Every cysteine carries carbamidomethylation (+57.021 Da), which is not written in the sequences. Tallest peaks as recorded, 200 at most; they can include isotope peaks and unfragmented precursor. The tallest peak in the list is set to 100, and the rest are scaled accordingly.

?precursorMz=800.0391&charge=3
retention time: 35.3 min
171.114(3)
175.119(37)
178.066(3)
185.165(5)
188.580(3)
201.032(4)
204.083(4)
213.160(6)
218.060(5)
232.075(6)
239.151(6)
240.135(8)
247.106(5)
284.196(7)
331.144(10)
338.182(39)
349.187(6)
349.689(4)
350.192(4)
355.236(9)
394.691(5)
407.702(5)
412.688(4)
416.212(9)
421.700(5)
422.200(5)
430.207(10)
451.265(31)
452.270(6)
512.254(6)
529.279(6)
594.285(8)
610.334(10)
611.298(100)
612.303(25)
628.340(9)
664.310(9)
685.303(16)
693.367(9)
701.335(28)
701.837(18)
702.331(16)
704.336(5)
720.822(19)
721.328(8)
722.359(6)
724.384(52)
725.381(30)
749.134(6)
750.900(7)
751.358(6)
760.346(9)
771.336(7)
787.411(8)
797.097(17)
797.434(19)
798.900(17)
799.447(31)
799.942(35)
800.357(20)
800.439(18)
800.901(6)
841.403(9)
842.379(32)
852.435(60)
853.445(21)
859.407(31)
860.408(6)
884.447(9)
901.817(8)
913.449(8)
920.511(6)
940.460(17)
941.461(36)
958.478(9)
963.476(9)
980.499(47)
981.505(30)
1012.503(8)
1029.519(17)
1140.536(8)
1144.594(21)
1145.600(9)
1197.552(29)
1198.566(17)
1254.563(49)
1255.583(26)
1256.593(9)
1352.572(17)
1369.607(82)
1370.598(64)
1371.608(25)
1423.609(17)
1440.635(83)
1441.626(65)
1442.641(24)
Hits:
#1 QKGTNVCAVAN(deam)GGCQQLCLYR (secure, 99%)
Mods: deamidation on N11 | Cleavages seen: 16 of 20 | Taxon: Homo sapiens | Observed mass: 2397.095 Da | Order not fixed by the main ion series: Q1-N5
Fragment assignments: 171.114 -> internal AV, 175.119 -> y1, 218.060 -> internal GC, 232.075 -> internal CA, 239.151 -> b2-18, 240.135 -> b2-17, 331.144 -> internal VCA, 338.182 -> y2, 394.691 -> b7^2+, 421.700 -> b8-17^2+, 422.200 -> b8-17^2+ isotope, 430.207 -> b8^2+, 451.265 -> y3, 452.270 -> y3 isotope, 512.254 -> b5-17, 529.279 -> b5, 610.334 -> b6-18, 611.298 -> y4, 612.303 -> y4 isotope, 628.340 -> b6, 685.303 -> y11^2+, 720.822 -> y12^2+, 721.328 -> y12^2+ isotope, 724.384 -> y5, 771.336 -> b7-17, 841.403 -> b8-18, 842.379 -> b8-17, 852.435 -> y6, 853.445 -> y6 isotope, 859.407 -> b8, 860.408 -> b8 isotope, 940.460 -> b9-18, 941.461 -> b9-17, 958.478 -> b9, 963.476 -> y7-17, 980.499 -> y7, 981.505 -> y7 isotope, 1012.503 -> b10-17, 1029.519 -> b10, 1140.536 -> y8, 1197.552 -> y9, 1198.566 -> y9 isotope, 1254.563 -> y10, 1352.572 -> y11-17, 1369.607 -> y11, 1423.609 -> y12-17, 1440.635 -> y12, 1441.626 -> y12 isotope, 1442.641 -> y12 2nd isotope

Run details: The material is from Homo sapiens. Sample conditions: material: extracellular vesicles from monocyte-derived macrophages. Proteins were cut into peptides with trypsin. Fragmentation | HCD.